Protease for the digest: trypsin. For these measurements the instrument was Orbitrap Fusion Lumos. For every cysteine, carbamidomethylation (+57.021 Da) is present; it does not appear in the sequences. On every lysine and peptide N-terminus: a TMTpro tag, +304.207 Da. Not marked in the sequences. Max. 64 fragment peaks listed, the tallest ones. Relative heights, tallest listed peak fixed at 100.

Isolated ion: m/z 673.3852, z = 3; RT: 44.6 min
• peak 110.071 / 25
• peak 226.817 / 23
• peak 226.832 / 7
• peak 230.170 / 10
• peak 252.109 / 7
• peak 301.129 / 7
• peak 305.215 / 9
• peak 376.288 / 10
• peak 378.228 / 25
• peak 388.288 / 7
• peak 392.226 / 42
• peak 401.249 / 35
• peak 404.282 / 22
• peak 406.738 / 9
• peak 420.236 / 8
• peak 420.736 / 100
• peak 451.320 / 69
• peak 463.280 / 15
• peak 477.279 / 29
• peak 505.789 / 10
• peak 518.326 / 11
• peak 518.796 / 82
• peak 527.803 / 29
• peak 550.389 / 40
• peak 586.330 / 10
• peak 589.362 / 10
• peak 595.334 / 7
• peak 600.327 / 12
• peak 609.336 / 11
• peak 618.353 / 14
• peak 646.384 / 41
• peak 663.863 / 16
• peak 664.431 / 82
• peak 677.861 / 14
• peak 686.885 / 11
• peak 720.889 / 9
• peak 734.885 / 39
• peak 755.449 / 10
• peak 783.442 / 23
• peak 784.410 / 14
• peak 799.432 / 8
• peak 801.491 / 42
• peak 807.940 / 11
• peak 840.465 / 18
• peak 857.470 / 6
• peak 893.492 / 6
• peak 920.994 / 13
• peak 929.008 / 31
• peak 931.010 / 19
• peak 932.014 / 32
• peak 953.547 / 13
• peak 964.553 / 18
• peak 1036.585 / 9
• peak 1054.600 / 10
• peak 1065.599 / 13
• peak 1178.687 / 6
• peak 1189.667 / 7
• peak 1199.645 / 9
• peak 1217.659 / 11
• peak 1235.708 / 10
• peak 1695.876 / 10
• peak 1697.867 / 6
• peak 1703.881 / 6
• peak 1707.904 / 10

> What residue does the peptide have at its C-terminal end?
The residue is lysine (K).

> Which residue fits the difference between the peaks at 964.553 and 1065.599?
Measured gap 101.046 versus residue mass 101.048: a match to threonine (T).

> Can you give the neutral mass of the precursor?
Multiplying (m/z − 1.00728) by 3 gives a neutral mass of 2017.134 Da.

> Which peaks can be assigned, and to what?
- Imm-H, 110.07
- int(HN), 252.11
- int(YH), 301.13
- tag ion, 305.22
- a1+, 376.29
- b5++, 392.23
- y4++, 401.25
- b1+, 404.28
- b6++, 420.74
- y1+, 451.32
- b7++, 477.28
- b2+, 518.33
- b8-H2O++, 518.80
- b8++, 527.80
- y2+, 550.39
- b3+, 589.36
- b9-H2O++, 600.33
- b9++, 609.34
- y8++, 618.35
- b4+, 646.38
- y3+, 664.43
- b10++, 677.86
- y9++, 686.89
- b11++, 734.89
- a5+, 755.45
- b5+, 783.44
- y4+, 801.49
- y12++, 807.94
- b6+, 840.47
- b7+, 953.55
- y5+, 964.55
- b8-H2O+, 1036.59
- b8+, 1054.60
- y6+, 1065.60
- y7+, 1178.69
- a9+, 1189.67
- b9-H2O+, 1199.65
- b9+, 1217.66
- y8+, 1235.71

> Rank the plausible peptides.
1. VNAGHGLTYHNVK	0.99

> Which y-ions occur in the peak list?
y1, y2, y3, y4, y5, y6, y7, y8, y9 and y12.

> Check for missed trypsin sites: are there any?
Count: 0.

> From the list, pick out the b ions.
b1, b2, b3, b4, b5, b6, b7, b8, b9, b10 and b11.

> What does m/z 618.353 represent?
The m/z 618.353 peak is y8++, meaning the last 8 residues (GLTYHNVK), charge 2+.